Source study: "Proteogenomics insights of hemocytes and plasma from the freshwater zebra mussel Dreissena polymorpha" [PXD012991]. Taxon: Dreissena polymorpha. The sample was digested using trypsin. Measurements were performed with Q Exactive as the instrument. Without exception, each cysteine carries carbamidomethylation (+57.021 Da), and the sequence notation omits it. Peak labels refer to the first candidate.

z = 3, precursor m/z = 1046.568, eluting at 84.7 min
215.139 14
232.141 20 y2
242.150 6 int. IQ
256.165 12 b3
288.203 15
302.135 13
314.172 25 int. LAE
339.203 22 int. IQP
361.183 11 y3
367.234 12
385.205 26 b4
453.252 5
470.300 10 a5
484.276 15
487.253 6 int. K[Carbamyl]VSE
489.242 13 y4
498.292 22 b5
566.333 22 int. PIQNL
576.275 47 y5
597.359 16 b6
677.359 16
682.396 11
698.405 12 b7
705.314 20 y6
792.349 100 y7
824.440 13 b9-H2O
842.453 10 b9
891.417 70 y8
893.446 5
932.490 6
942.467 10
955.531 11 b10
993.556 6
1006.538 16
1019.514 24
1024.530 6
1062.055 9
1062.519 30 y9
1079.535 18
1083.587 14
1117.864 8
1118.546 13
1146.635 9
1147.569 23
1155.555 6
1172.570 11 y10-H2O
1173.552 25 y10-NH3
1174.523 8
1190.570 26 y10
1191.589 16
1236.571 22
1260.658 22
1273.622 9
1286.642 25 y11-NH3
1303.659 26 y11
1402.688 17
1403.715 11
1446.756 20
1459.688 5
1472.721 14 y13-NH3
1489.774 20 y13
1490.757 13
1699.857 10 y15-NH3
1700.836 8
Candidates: {"ALAELVTSGIQPIQNLSVLQK[Carbamyl]VSESQEGR": 0.90}
Modifications: carbamylation on K21
Formula: C134H229N39O47
Intensity explained: 61%
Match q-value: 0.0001
Protein match: maleylacetoacetate isomerase (DPMN_095973, A0A9D4L8X0)
Protein positions: 100-128
Taxon: Dreissena polymorpha
Observed mass: 3136.682 Da